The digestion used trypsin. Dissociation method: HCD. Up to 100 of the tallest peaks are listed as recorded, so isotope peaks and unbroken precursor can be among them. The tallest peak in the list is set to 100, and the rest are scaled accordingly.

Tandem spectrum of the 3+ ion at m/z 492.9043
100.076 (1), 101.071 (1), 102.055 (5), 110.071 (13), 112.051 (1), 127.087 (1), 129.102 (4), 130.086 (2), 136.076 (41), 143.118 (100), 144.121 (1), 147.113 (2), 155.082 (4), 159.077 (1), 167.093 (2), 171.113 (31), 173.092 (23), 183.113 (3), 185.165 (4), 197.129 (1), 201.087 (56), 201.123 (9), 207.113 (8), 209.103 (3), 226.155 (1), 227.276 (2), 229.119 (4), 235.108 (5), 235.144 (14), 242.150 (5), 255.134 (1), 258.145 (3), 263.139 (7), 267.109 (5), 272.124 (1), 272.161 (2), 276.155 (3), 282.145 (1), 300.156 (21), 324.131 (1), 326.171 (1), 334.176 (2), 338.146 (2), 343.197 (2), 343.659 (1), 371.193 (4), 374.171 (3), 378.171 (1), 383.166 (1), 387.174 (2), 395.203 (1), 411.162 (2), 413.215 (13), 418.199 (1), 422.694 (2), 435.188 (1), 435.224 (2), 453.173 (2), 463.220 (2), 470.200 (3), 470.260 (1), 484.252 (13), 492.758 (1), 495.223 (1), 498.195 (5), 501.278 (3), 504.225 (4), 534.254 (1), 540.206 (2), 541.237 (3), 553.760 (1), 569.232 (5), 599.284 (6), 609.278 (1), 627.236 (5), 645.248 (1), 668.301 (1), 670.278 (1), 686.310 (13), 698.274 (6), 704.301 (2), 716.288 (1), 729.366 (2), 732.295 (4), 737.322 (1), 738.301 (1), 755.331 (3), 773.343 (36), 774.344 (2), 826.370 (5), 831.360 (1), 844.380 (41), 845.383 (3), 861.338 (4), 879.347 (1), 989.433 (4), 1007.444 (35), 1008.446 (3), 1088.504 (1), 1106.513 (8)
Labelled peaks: 147.113 y(1), 276.155 y(2), 413.215 y(3), 207.113 y(3)²⁺, 484.252 y(4), 599.284 y(5), 686.310 y(6), 343.659 y(6)²⁺, 773.343 y(7), 387.174 y(7)²⁺, 844.380 y(8), 422.694 y(8)²⁺, 1007.444 y(9), 504.225 y(9)²⁺, 1106.513 y(10), 553.760 y(10)²⁺, 171.113 b(2), 242.150 b(3), 371.193 b(4), 470.260 b(5), 129.102 y(1)-H2O, 130.086 y(1)-NH3, 258.145 y(2)-H2O, 395.203 y(3)-H2O, 668.301 y(6)-H2O, 755.331 y(7)-H2O, 378.171 y(7)-H2O²⁺, 826.370 y(8)-H2O, 989.433 y(9)-H2O, 495.223 y(9)-H2O²⁺, 1088.504 y(10)-H2O, 609.278 y(11)-H2O²⁺, 143.118 a(2), 343.197 a(4), 159.077 int AS, 173.092 int AE-CO, 201.087 int AE, 201.123 int EV-CO, 209.103 int AH, 229.119 int EV, 235.108 int YA, 235.144 int VY-CO, 263.139 int VY, 267.109 int HE, 282.145 int VAE-H2O, 300.156 int VAE, 324.131 int DAH, 334.176 int VYA, 338.146 int AHE, 411.162 int SDAH, 453.173 int DAHE, 463.220 int AEVY, 102.055 immonium E, 110.071 immonium H, 136.076 immonium Y, 144.121 a(2) 13C, 774.344 y(7) 13C, 845.383 y(8) 13C, 1008.446 y(9) 13C
Candidates, best first:
1) AVAEVYASSDAHEK, probability 99%
Chemical formula: C63H97N17O24 | Calculated monoisotopic mass: 1475.6892 Da | Bond coverage: 12 of 13 | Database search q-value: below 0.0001 | Residues the ladder does not order: A1-V2